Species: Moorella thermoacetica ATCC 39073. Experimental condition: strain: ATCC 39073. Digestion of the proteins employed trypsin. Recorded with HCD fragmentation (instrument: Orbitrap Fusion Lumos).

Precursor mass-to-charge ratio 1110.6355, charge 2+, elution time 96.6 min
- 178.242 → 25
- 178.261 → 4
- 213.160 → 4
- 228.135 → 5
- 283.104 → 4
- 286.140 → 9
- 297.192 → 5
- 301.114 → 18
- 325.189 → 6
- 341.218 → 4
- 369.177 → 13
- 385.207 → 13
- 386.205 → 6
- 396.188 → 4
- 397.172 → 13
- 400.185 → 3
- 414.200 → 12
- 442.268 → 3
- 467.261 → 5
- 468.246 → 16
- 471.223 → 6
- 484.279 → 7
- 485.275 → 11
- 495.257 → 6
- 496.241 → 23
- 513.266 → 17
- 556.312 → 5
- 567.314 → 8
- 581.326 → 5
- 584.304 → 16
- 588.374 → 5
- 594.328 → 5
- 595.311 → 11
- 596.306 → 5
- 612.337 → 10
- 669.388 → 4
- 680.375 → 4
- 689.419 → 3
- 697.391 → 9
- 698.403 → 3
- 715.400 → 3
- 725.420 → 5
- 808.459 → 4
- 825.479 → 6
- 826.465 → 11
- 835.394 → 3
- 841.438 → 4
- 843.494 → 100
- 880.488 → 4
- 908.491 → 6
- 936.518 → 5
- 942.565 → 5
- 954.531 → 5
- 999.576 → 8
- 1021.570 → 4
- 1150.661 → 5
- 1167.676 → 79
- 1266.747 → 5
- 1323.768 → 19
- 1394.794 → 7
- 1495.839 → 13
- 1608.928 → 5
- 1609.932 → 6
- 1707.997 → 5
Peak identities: 588.374: y5, 689.419: y6, 843.494: y8, 942.565: y9, 999.576: y10, 1167.676: y12, 1266.747: y13, 1323.768: y14, 1394.794: y15, 1495.839: y16, 1608.928: y17, 1707.997: y18, 301.114: b3, 414.200: b4, 513.266: b5, 612.337: b6, 725.420: b7, 826.465: b8, 954.531: b10, 1150.661: b12, 825.479: y8-H2O, 283.104: b3-H2O, 396.188: b4-H2O, 397.172: b4-NH3, 495.257: b5-H2O, 496.241: b5-NH3, 594.328: b6-H2O, 595.311: b6-NH3, 808.459: b8-H2O, 880.488: b9-NH3, 936.518: b10-H2O, 386.205: a4, 485.275: a5, 213.160: internal-LV, 228.135: internal-NL, 286.140: internal-GDL, 325.189: internal-AGVP, 341.218: internal-NLL, 385.207: internal-GDLV, 442.268: internal-TNLL, 471.223: internal-PGTTN, 584.304: internal-PGTTNL, 1609.932: y17 iso1
Candidates:
#1 QGDLVVITAGVPAGVPGTTNLLK (99%)
Modifications: none
Elemental formula: C99H170N26O31
Calculated mass: 2219.2525 Da
Error: +1.8 ppm
Explained intensity: 78%
Precursor neutral mass: 2219.256 Da
Stretches of unproven order: Q1-D3, P16-G17, T19-K23